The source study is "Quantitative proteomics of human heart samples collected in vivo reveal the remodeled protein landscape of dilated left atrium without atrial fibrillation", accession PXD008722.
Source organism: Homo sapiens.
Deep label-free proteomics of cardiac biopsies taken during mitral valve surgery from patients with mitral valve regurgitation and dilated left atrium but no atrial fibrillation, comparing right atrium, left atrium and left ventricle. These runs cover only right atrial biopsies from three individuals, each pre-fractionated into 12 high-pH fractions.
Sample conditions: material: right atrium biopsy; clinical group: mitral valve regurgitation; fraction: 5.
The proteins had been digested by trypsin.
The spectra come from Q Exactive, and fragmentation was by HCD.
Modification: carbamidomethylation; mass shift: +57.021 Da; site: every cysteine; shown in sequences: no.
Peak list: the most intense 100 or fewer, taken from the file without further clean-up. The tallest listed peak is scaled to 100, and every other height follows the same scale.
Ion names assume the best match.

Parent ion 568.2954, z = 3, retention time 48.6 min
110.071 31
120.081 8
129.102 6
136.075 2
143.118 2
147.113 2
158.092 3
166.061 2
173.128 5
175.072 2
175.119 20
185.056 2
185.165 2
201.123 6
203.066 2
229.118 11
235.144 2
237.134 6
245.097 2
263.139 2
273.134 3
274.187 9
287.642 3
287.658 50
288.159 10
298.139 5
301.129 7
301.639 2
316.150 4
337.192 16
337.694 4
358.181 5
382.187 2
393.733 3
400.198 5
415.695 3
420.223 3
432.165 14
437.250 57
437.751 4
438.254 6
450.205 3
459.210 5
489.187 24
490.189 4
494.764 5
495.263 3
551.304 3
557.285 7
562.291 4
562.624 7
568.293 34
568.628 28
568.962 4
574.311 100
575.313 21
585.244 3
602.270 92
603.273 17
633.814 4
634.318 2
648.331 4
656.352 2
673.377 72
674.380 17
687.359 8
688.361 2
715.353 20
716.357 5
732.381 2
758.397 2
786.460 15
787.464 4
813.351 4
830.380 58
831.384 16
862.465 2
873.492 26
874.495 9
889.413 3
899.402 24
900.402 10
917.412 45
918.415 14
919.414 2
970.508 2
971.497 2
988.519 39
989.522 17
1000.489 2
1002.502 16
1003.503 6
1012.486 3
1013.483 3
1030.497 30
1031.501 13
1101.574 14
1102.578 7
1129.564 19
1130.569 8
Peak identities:
y1	175.119
y2	274.187
y3	437.250
y4	574.311
y4^2	287.658
y5	673.377
y5^2	337.192
y6	786.460
y6^2	393.733
y7	873.492
y8	988.519
y8^2	494.764
y9^2	551.304
b3	432.165
b4	489.187
b4^2	245.097
b5	602.270
b5^2	301.639
b6	715.353
b6^2	358.181
b7	830.380
b7^2	415.695
b8	917.412
b8^2	459.210
b9	1030.497
b10	1129.564
b11^2	633.814
y1-NH3	158.092
y3-NH3	420.223
y4-NH3	557.285
y5-NH3	656.352
y8-H2O	970.508
y8-NH3	971.497
b5-NH3	585.244
b7-NH3	813.351
b8-H2O	899.402
b8-H2O^2	450.205
b9-H2O	1012.486
a6	687.359
a8	889.413
a9	1002.502
a10	1101.574
precursor-H2O^3	562.291
precursor^3	568.293
internal-SL-CO	173.128
internal-DS-CO	175.072
internal-DS-H2O	185.056
internal-SL	201.123
internal-DS	203.066
internal-ID	229.118
internal-YV-CO	235.144
internal-VH	237.134
internal-YV	263.139
internal-HY-CO	273.134
internal-IDS-H2O	298.139
internal-HY	301.129
internal-IDS	316.150
internal-VHY	400.198
imm H	110.071
imm Y	136.075
y4^2 iso1	288.159
y5^2 iso1	337.694
y3 iso1	438.254
b4 iso1	490.189
y8^2 iso1	495.263
precursor-H2O^3 iso1	562.624
precursor^3 iso1	568.628
precursor^3 iso2	568.962
y4 iso1	575.313
b5 iso1	603.273
b11^2 iso1	634.318
y5 iso1	674.380
a6 iso1	688.361
b6 iso1	716.357
y6 iso1	787.464
b7 iso1	831.384
y7 iso1	874.495
b8-H2O iso1	900.402
b8 iso1	918.415
b8 iso2	919.414
y8 iso1	989.522
a9 iso1	1003.503
b9-H2O iso1	1013.483
b9 iso1	1031.501
a10 iso1	1102.578
b10 iso1	1130.569
Interpretation: RCDGLIDSLVHYVR (99%)
Mods: only the fixed ones
Elemental formula: C73H119N23O22S
Calculated monoisotopic mass: 1701.8621 Da
Precursor mass error: +1.3 ppm
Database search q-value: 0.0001
Protein match: Plakophilin-2 (PKP2, Q99959)
Organism: Homo sapiens
Observed mass: 1701.864 Da